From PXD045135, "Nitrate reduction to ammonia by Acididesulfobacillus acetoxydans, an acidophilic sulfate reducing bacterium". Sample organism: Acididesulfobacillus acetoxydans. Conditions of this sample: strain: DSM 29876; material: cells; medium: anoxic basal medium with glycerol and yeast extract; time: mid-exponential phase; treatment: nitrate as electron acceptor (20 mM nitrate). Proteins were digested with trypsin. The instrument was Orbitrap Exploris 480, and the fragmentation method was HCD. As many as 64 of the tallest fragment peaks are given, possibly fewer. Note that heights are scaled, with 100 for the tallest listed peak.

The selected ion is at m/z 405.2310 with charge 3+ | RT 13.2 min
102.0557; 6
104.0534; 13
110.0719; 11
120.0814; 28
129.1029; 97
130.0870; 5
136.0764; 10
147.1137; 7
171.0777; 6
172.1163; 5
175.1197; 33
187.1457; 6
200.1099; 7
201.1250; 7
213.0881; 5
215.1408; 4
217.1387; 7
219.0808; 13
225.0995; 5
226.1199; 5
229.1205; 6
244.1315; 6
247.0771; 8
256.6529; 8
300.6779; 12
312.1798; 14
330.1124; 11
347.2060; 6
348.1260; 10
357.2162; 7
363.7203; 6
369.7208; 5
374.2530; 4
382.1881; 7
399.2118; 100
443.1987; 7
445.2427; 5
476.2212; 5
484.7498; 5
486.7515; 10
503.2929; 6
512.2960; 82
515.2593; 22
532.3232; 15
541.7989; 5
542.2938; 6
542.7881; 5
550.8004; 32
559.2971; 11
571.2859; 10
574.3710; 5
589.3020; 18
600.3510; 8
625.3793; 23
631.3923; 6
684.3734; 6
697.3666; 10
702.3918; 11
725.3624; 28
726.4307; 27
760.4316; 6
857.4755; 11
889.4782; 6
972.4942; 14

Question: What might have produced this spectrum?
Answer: IKDMTLLSHR - firm, 99%

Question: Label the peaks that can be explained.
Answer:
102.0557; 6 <?>
104.0534; 13 <imm(M)>
110.0719; 11 <imm(H)>
120.0814; 28 <?>
129.1029; 97 <?>
130.0870; 5 <?>
136.0764; 10 <?>
147.1137; 7 <?>
171.0777; 6 <?>
172.1163; 5 <?>
175.1197; 33 <y1>
187.1457; 6 <int(TL-CO)>
200.1099; 7 <y3++>
201.1250; 7 <int(LS)>
213.0881; 5 <?>
215.1408; 4 <int(TL)>
217.1387; 7 <?>
219.0808; 13 <int(DM-CO)>
225.0995; 5 <int(SH)>
226.1199; 5 <?>
229.1205; 6 <?>
244.1315; 6 <int(KD)>
247.0771; 8 <int(DM)>
256.6529; 8 <y4++>
300.6779; 12 <?>
312.1798; 14 <y2>
330.1124; 11 <int(DMT-H2O)>
347.2060; 6 <?>
348.1260; 10 <int(DMT)>
357.2162; 7 <b3>
363.7203; 6 <y6++>
369.7208; 5 <?>
374.2530; 4 <?>
382.1881; 7 <y3-NH3>
399.2118; 100 <y3>
443.1987; 7 <?>
445.2427; 5 <?>
476.2212; 5 <int(KDMT)>
484.7498; 5 <?>
486.7515; 10 <y8++>
503.2929; 6 <?>
512.2960; 82 <y4>
515.2593; 22 <?>
532.3232; 15 <?>
541.7989; 5 <y9-H2O++>
542.2938; 6 <y9-NH3++>
542.7881; 5 <?>
550.8004; 32 <y9++>
559.2971; 11 <?>
571.2859; 10 <b5-H2O>
574.3710; 5 <?>
589.3020; 18 <b5>
600.3510; 8 <?>
625.3793; 23 <y5>
631.3923; 6 <?>
684.3734; 6 <b6-H2O>
697.3666; 10 <?>
702.3918; 11 <b6>
725.3624; 28 <?>
726.4307; 27 <y6>
760.4316; 6 <?>
857.4755; 11 <y7>
889.4782; 6 <?>
972.4942; 14 <y8>

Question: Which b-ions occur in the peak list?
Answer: b3, b5 and b6.

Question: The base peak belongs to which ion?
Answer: Identity of m/z 399.2118: y3 - the last 3 residues (SHR), charge 1+.

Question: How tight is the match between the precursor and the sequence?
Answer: Theoretical m/z = 405.2289, thus error = +5.2 ppm.

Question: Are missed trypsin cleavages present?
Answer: Yes; the enzyme missed 1, after K2.